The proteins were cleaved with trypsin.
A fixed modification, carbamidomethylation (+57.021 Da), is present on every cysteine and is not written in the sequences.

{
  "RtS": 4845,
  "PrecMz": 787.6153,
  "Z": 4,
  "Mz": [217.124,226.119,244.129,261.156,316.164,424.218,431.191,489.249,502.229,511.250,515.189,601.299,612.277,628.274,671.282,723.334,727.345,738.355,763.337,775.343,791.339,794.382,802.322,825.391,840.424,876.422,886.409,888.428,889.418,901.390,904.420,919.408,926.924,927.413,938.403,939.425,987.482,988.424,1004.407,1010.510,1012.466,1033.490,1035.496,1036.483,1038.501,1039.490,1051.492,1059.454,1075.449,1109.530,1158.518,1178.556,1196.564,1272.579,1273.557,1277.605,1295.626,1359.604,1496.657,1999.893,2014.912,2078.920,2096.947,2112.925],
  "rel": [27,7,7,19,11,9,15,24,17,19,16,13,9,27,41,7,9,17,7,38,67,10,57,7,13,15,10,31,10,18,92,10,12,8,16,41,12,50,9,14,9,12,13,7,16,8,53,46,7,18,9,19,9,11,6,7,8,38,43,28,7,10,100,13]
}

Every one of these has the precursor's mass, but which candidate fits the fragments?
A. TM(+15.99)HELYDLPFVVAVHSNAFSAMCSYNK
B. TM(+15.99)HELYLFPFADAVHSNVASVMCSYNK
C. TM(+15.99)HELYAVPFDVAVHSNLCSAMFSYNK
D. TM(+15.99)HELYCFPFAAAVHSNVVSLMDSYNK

Option B: TM(+15.99)HELYLFPFADAVHSNVASVMCSYNK. The number of matched b and y ions is 8 for A, 21 for B, 6 for C and 6 for D.

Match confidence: firm
Matched peaks: y19 2096.947; b7 904.420; b6 791.339; y6 802.322; b8 1051.492; y8 988.424; y9 1059.454; y13 1496.657; y5 671.282; y12 1359.604; y18 1999.893; b5 628.274; y4 511.250; y2 261.156; y7 901.390; internal PFADA 502.229; b4 515.189; internal PFAD 431.191; a7 876.422; b7-CH4SO 840.424; internal PFADAV 601.299; y17++ 926.924; b8-H2O 1033.490; y11 1272.579; internal PFA 316.164; b7-H2O 886.409; y19-H2O 2078.920; b6-CH4SO 727.345; y3 424.218; y10 1158.518; b10 1295.626; b10-H2O 1277.605; y2-NH3 244.129; b18-NH3++ 1036.483